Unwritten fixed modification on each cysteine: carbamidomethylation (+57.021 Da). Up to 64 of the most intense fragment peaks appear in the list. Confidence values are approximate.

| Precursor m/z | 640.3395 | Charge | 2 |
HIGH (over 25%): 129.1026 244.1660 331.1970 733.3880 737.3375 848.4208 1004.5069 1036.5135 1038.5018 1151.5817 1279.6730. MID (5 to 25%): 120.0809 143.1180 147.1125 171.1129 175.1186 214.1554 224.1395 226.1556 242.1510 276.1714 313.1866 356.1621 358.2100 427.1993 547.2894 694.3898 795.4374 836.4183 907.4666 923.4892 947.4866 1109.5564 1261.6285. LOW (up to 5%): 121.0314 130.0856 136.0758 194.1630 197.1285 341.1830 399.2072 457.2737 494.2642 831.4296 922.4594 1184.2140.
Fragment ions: [(147.1125, "y1"), (244.1660, "y2"), (358.2100, "y3"), (457.2737, "y4"), (733.3880, "y6"), (848.4208, "y7"), (947.4866, "y8"), (1004.5069, "y9"), (1151.5817, "y10"), (276.1714, "b2"), (547.2894, "b5"), (922.4594, "b8"), (1036.5135, "b9"), (129.1026, "y1-H2O"), (130.0856, "y1-NH3"), (226.1556, "y2-H2O"), (341.1830, "y3-NH3"), (1279.6730, "precursor"), (120.0809, "F immonium")]
Plausible peptides:
* KFGVN(deam)EFVNPK - almost certain, 99%
PTMs: deamidation on N5 | Calculated monoisotopic mass: 1278.6608 Da | Bond coverage: 9 of 10 | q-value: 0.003 | Stretches of unproven order: E6-F7

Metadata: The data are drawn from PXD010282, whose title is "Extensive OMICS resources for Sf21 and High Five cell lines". The study's record names Spodoptera frugiperda and Trichoplusia ni. Sample conditions: strain: High Five; material: cells; extract: tryptic peptides, high pH reversed-phase prefractionated; method: MaxQuant Andromeda peak list, HCD FTMS. The proteins were cleaved with trypsin. The software merged each recognised isotope cluster into one peak at charge 1.